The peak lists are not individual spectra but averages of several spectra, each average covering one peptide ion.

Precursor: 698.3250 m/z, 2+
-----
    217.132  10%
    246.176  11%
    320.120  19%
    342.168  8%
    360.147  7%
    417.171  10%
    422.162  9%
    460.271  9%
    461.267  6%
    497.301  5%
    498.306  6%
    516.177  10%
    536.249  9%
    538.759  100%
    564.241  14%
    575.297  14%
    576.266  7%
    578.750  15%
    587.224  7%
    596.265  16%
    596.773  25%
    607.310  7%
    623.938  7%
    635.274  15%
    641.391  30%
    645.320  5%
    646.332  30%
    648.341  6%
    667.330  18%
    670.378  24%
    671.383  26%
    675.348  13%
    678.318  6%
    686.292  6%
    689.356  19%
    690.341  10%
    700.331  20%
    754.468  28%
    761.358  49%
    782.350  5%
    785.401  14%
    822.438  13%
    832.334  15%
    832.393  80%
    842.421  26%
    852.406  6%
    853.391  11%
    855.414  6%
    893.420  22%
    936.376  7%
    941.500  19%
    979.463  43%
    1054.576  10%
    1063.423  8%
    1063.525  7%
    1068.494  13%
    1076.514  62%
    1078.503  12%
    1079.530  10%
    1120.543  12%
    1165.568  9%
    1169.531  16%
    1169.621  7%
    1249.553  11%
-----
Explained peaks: 538.759 -> y10 2+ | 832.393 -> y8 | 1076.514 -> y10 | 761.358 -> y7 | 979.463 -> y9 | 646.332 -> y6 | 320.120 -> b3 | 635.274 -> b6 | 575.297 -> y5 | 564.241 -> b5 | 246.176 -> y2 | 417.171 -> b4 | 536.249 -> a5 | 460.271 -> y4 | 360.147 -> internal DPF
Ranked matches:
- FGDPFADADVDVK (confidence 0.99)
Calculated mass: 1394.6354 Da | Bond coverage: 8 of 12 | Stretches of unproven order: F1-D3, V10-D11, V12-K13

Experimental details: The sample under study is from Zea mays. For these spectra the fragmentation method was CID.